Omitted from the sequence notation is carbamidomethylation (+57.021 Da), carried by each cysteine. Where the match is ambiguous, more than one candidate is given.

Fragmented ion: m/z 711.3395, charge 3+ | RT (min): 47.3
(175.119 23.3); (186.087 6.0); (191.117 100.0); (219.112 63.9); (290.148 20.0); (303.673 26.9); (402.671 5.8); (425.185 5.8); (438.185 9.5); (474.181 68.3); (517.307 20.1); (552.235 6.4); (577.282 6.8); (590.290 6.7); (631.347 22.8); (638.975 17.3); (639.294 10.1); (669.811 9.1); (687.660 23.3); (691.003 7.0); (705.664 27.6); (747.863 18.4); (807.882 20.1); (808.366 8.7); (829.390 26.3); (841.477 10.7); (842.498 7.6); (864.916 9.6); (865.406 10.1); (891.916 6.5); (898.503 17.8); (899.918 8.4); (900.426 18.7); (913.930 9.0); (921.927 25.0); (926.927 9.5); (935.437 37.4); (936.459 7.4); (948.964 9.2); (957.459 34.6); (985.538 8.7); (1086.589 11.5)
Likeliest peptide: AFANAYGVDVTSGPLNGLTAR, carrying a calcium ion in place of two protons (+37.947 Da) at an undetermined site (0.90)
Neutral mass: 2130.997 Da
Identified fragments:
- y1, 175.119
- internal-AN, 186.087
- a2, 191.117
- b2, 219.112
- b3, 290.148
- y5, 517.307
- y6, 631.347
- y13(2+), 669.811
- y20(3+), 687.660
- prec-NH3(3+), 705.664
- y15(2+), 747.863
- y16(2+), 829.390
- y8, 841.477
- y17(2+), 864.916
- y9, 898.503
- y18(2+), 921.927
- y19(2+), 957.459
- y10, 985.538
- y11, 1086.589

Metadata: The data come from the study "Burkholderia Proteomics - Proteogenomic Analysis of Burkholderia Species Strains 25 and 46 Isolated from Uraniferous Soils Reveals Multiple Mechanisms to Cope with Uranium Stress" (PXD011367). The sample derives from Burkholderia sp. H5.7(2011). Conditions of this sample: strain: SRS-46; genome: SAMN08567954; material: cells; treatment: uranyl nitrate; dose: 1000 µM uranium; time: 1 day; medium: 4 M medium with 0.04% yeast extract. enzyme=trypsin. Mass spectrometer used: Q Exactive.